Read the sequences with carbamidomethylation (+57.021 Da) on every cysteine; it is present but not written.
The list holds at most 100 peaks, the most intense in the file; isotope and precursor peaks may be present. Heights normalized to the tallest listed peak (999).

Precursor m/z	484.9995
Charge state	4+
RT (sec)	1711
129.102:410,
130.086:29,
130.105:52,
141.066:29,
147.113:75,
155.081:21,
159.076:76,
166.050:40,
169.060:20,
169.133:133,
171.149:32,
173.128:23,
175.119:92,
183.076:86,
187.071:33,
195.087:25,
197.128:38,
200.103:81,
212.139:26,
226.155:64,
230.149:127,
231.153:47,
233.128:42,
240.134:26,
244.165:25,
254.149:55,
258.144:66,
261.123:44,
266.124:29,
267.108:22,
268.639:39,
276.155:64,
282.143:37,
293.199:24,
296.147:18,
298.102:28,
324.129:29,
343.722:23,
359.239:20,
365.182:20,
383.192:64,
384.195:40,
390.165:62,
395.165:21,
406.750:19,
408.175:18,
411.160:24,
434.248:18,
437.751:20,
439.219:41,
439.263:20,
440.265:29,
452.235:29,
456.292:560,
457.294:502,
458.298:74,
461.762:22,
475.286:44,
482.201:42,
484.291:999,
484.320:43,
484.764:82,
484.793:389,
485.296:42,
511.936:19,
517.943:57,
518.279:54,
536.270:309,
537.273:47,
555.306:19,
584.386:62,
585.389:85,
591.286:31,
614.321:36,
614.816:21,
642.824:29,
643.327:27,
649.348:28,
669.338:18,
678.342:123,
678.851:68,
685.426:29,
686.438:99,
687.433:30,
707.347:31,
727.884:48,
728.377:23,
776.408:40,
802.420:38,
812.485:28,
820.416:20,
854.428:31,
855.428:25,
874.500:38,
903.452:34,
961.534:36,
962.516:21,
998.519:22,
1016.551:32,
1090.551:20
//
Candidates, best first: {"AQGEPVAGHESPKIPYEK": "very high, 99%"}
Molecular formula: C86H133N23O28
Share of listed intensity explained: 27%
Identified fragments: 129.102 y1-H2O, 536.270 y4, 183.076 b2-NH3, 200.103 b2, 147.113 y1, 258.144 y2-H2O, 276.155 y2, 383.192 GEPV internal, 390.165 PYE internal, 517.943 y14+++, 518.279 y14+++ isotope, 130.105 y1-H2O isotope, 727.884 y13++, 537.273 y4 isotope, 439.219 y3, 776.408 y14++, 268.639 y4++, 874.500 y7, 961.534 y8, 614.321 y10++, 591.286 PVAGHE internal, 130.086 y1-NH3, 266.124 AGH internal, 324.129 GHE internal, 649.348 y5, 411.160 GHES internal, 395.165 AGHE internal, 437.751 y7++, 669.338 y12-H2O++

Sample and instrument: Organism: Homo sapiens. Digestion: trypsin. These are HCD spectra.